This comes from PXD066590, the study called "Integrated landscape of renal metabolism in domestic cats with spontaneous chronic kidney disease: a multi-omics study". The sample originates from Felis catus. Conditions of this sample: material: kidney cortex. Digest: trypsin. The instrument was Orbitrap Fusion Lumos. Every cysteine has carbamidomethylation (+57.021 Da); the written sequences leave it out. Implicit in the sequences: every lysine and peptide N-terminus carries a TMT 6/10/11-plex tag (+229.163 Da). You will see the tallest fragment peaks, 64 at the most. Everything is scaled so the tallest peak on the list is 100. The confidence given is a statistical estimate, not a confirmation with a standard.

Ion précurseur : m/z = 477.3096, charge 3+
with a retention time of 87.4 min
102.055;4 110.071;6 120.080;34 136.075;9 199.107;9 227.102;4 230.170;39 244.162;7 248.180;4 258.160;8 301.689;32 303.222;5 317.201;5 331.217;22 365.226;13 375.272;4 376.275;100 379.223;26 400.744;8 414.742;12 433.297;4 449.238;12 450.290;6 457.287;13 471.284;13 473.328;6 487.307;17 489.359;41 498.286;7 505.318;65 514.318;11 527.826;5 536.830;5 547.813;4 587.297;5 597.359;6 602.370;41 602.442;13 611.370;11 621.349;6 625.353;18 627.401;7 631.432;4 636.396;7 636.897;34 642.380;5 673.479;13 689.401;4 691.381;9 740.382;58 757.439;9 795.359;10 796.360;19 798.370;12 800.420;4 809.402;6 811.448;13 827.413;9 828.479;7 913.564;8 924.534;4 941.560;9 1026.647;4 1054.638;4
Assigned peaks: 102.055 [imm. E], 230.170 [intact tag], 258.160 [b2 2+], 376.275 [y1], 379.223 [b4 2+], 414.742 [b5 2+], 471.284 [b6 2+], 489.359 [y2], 498.286 [b2-NH3], 514.318 [y7-NH3 2+], 527.826 [b7 2+], 602.442 [y3], 611.370 [b3-NH3], 673.479 [y4], 757.439 [b4], 811.448 [b5-NH3], 828.479 [b5], 913.564 [a6], 924.534 [b6-NH3], 941.560 [b6], 1026.647 [y7-H2O], 1054.638 [b7]
Plausible peptides:
#1 RELEALLK (prob. 99%)
PTMs: only the fixed ones; Formula: C59[13C]8H118N14[15N]2O17; Precursor error: -0.0 ppm; Intensity explained: 39%; Cleavages seen: 5 of 7; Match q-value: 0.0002; Protein match: Dihydroorotate dehydrogenase (quinone), mitochondrial (DHODH, A0ABI7WE79); Protein positions: 371-378; Species: Felis catus; Measured neutral mass: 1428.907 Da; Order taken from the database: R1-E2, L3-E4